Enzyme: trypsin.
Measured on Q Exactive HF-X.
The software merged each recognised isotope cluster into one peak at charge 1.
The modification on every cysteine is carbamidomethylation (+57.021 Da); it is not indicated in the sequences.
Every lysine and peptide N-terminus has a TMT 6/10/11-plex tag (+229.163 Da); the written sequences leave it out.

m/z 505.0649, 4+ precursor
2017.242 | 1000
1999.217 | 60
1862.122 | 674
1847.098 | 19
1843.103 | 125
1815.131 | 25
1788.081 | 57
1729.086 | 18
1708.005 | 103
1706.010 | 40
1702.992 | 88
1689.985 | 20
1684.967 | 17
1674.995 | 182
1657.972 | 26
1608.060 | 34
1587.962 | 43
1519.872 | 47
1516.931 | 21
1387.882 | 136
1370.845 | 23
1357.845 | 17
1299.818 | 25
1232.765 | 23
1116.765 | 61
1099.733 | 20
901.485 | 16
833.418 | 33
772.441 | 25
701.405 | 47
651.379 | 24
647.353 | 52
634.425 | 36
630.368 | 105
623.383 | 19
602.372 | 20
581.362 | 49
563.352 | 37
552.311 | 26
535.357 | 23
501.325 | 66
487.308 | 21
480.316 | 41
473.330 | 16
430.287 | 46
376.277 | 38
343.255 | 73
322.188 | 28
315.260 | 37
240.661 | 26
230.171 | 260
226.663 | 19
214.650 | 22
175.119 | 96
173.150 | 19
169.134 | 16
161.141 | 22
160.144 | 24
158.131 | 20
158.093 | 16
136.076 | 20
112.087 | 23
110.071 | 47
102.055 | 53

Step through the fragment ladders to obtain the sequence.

The precursor sits at m/z 505.0649 with charge 4+, so the neutral mass is 2016.230 Da.

Series: y; read from: C-terminus; start: water plus a proton (19.018):
y1 175.119: +156.101 = R
y 1116.765: +941.646 = an unassigned stretch
y 1387.882: +271.117 = possibly D + R (order not shown)
y 1516.931: +129.049 = E
y 1587.962: +71.031 = A
y 1674.995: +87.033 = S
MH+ minus the last y ion: 342.24 = L/I with the terminal +229.16

The b ladder begins at 1.007 (a proton) and is read from the N-terminus:
b1 343.255: +342.248 = L/I with the terminal +229.16
b2 430.287: +87.032 = S
b3 501.325: +71.038 = A
b4 630.368: +129.043 = E
b5 701.405: +71.037 = A
b6 772.441: +71.036 = A
b7 901.485: +129.044 = E
b 1729.086: +827.601 = an unassigned stretch
Gap between the last b ion and the whole peptide (MH+, less water): 270.14 = possibly N + R (order not shown)

From b 1729.086, y 175.119 and the neutral mass: 114.04 = N

Together the steps give LSAEAAE[827.601]NR, with each open stretch written as its mass. Any L could be I.

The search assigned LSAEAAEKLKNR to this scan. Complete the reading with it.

827.601: K(tmt)LK(tmt), 827.600 by calculation
Whole peptide: calculated 2016.230 Da, measured 2016.230.

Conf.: firm, 99%
Peak labels:
y1 175.119
y5 1116.765
y8 1387.882
y9 1516.931
y10 1587.962
y11 1674.995
b1 343.255
b2 430.287
b3 501.325
b4 630.368
b5 701.405
b6 772.441
b7 901.485
b10 1729.086
y1-NH3 158.093
y5-NH3 1099.733
y7-NH3 1299.818
y8-NH3 1370.845
y11-NH3 1657.972
a1 315.260
a3 473.330
a4 602.372
precursor 2017.242
imm. E 102.055
imm. R-NH3 112.087
intact tag 230.171